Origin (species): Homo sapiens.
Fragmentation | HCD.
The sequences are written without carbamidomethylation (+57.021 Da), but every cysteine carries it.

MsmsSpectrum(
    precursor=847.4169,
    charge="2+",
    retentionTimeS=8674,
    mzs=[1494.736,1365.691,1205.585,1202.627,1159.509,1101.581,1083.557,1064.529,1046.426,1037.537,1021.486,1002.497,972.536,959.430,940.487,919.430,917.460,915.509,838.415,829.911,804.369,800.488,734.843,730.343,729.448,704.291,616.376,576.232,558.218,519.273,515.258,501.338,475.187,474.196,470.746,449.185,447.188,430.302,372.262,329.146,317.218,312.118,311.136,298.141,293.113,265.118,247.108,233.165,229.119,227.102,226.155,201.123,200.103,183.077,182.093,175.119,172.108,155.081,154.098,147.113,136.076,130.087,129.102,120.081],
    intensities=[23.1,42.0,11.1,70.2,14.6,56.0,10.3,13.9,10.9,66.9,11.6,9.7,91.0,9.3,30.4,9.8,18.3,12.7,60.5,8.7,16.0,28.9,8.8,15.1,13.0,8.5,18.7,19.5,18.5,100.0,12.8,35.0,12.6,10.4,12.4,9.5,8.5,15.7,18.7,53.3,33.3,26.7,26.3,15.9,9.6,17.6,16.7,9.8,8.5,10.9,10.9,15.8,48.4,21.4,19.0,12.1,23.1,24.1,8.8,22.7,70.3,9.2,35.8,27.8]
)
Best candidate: QAEYTEGDALDALGLK
How sure: near certain, 99%
Could also be: none found
Formula: C73H116N18O28
Theoretical neutral mass: 1692.8206 Da
Error: -0.8 ppm
Source protein: DNA-directed RNA polymerases I, II, and III subunit RPABC5 (POLR2L, P62875)
Location: 26-41
Neutral mass: 1692.819 Da
Peak annotations: y1 at 147.113, y3 at 317.218, y4 at 430.302, y5 at 501.338, y7 at 729.448, y8 at 800.488, y9 at 915.509, y10 at 972.536, y11 at 1101.581, y12 at 1202.627, y13 at 1365.691, y14 at 1494.736, b2 at 200.103, b3 at 329.146, y1-18 at 129.102, y1-17 at 130.087, b2-18 at 182.093, b2-17 at 183.077, b3-18 at 311.136, b3-17 at 312.118, b4-18 at 474.196, b4-17 at 475.187, b5-17 at 576.232, b6-18 at 704.291, a2 at 172.108, precursor-18(2+) at 838.415, internal LD-28 at 201.123, internal LD at 229.119, internal YT-18 at 247.108, internal YT at 265.118, internal EY at 293.113, Imm-Y at 136.076